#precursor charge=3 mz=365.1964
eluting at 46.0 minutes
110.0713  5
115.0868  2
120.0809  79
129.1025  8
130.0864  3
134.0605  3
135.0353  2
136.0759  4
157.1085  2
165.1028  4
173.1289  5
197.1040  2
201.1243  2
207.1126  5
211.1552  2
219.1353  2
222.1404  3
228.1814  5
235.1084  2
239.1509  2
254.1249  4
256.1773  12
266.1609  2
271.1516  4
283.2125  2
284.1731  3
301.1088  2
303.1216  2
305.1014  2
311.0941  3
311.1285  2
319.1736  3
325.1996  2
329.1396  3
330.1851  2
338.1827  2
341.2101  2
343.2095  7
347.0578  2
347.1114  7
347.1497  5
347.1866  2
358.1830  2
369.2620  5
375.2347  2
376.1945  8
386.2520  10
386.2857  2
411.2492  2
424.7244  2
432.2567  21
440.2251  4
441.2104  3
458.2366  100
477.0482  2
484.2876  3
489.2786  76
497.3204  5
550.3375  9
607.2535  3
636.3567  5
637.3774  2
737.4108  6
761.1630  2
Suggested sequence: RVSDFGGRSL (confidence 99%)
Modifications: none
Molecular formula: C46H76N16O15
Share of listed intensity explained: 68%
Bonds covered: 7 of 9
From protein: Replication protein A 70 kDa DNA-binding subunit (RPA1, P27694)
Protein's organism: Homo sapiens
Interpreted peaks:
120.0809  b(2)-NH3++
201.1243  y(2)-H2O
219.1353  y(2)
228.1814  a(2)
239.1509  b(2)-NH3
256.1773  b(2)
271.1516  internal GGR
325.1996  b(3)-H2O
343.2095  b(3)
358.1830  internal GGRS
375.2347  y(3)
376.1945  y(7)++
432.2567  y(4)
440.2251  b(4)-H2O
441.2104  b(4)-NH3
458.2366  b(4)
489.2786  y(5)

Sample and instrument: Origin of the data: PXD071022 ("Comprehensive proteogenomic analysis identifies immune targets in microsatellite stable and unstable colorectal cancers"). The sample was taken from Homo sapiens. Experimental condition: material: primary tumor tissue (colon); clinical group: gastrointestinal stromal tumor; extract: HLA class I peptides (W6/32 immunoprecipitation). No enzymatic digestion preceded the measurement of these peptides. Mass spectrometer: Orbitrap Ascend.